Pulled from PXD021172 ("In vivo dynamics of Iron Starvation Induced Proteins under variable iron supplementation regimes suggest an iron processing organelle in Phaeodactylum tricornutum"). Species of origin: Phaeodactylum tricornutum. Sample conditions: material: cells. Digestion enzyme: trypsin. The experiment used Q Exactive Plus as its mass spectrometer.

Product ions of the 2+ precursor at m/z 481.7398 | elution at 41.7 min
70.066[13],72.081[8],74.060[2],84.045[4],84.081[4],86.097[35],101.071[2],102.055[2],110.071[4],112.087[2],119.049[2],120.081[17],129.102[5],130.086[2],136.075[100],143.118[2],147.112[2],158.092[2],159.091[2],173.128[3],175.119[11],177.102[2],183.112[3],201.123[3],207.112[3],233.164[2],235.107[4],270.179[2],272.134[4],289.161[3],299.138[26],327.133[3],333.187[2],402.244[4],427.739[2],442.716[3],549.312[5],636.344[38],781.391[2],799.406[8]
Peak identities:
  86.097 L/I immonium
  112.087 R-NH3 immonium
  120.081 F immonium
  136.075 Y immonium
  158.092 y1-NH3
  175.119 y1
  207.112 internal SF-CO
  235.107 internal SF
  272.134 y2-NH3
  289.161 y2
  299.138 a2
  327.133 b2
  402.244 y3
  549.312 y4
  636.344 y5
  781.391 y6-H2O
  799.406 y6
Potential peptides:
1. YYSFLNR (99%)
Error: -0.7 ppm
Explained intensity: 78%
Cleavages seen: 6 of 6
Measured neutral mass: 961.465 Da
Residues the ladder does not order: none